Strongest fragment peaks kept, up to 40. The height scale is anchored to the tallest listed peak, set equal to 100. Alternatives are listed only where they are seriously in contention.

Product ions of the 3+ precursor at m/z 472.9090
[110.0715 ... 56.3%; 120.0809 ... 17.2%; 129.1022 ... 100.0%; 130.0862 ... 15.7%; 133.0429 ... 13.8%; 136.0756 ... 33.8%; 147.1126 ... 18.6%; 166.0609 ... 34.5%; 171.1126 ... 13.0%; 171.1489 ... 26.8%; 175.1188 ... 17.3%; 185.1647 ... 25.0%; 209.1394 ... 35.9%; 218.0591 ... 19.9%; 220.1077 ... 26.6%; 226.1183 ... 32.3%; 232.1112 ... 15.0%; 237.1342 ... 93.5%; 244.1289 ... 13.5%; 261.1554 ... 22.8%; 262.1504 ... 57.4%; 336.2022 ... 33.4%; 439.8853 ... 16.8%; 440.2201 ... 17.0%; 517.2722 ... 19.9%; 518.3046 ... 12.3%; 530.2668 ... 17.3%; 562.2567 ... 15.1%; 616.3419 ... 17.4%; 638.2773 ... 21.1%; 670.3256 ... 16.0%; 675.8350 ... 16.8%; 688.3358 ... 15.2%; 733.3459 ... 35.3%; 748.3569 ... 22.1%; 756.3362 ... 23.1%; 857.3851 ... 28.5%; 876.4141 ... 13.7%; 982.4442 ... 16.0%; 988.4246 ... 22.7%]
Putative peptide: VHVVTDKDDFNK - 99%
Modified residues: none
Formula: C62H97N17O21
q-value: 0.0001
Neutral mass: 1415.705 Da
Order not shown by the fragments: T5-K7, D8-F10
Annotated peaks: 129.10 is y1-H2O, 237.13 is b2, 110.07 is Imm-H, 209.14 is a2, 336.20 is b3, 261.16 is y2, 748.36 is y6-H2O, 638.28 is y5, 147.11 is y1, 120.08 is Imm-F, 440.22 is y11+++ isotope, 439.89 is y11+++, 982.44 is y8, 130.09 is y1-NH3, 244.13 is y2-NH3, 518.30 is b5-H2O
Likely co-fragmented peptide: IGC(cam)VMTGHNADSR (3+, m/z 473.22): 171.11 is b2, 175.12 is y1, 262.15 is y2, 562.26 is y5, 756.34 is y7, 857.39 is y8, 988.42 is y9

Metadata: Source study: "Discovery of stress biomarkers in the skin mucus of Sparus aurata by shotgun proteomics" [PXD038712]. The biological material was derived from Sparus aurata. The sample: material: skin mucus; treatment: hypoxia. Digestion was done with trypsin. Note that the instrument was Q Exactive.